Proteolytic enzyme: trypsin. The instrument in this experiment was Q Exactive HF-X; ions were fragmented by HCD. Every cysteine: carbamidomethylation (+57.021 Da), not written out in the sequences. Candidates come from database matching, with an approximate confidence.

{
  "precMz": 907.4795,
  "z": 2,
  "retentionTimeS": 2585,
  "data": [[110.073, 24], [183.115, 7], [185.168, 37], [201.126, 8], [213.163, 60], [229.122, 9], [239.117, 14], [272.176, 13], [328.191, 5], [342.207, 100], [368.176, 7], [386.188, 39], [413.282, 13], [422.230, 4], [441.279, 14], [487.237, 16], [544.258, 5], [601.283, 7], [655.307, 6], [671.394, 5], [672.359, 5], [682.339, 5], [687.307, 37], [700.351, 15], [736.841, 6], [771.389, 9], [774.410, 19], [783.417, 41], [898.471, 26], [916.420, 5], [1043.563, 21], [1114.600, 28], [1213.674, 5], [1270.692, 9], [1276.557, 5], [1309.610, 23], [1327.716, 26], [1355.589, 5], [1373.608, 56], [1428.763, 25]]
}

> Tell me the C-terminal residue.
Arginine, written R.

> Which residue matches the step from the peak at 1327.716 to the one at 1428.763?
They sit 101.047 apart, and that matches threonine (T) (residue mass 101.048).

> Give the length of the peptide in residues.
The peptide has 18 residues.

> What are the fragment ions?
* 272.176 = y2
* 671.394 = y6
* 1043.563 = y10
* 1114.600 = y11
* 1213.674 = y12
* 1270.692 = y13
* 1327.716 = y14
* 1428.763 = y15
* 783.417 = y16 2+
* 386.188 = b3
* 487.237 = b4
* 544.258 = b5
* 601.283 = b6
* 700.351 = b7
* 771.389 = b8
* 774.410 = y16-H2O 2+
* 368.176 = b3-H2O
* 682.339 = b7-H2O
* 672.359 = a7
* 898.471 = p-H2O 2+
* 201.126 = int(DI-CO)
* 229.122 = int(DI)
* 239.117 = int(HT)
* 110.073 = imm. H

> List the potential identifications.
1. TFHTGGVAGSDITQGLPR (0.99)

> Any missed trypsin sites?
None.

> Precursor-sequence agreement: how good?
Calculated m/z 907.4632 implies an error of +18.0 ppm.

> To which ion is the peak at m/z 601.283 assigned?
m/z 601.283 is b6: the first 6 residues (TFHTGG), charge 1+.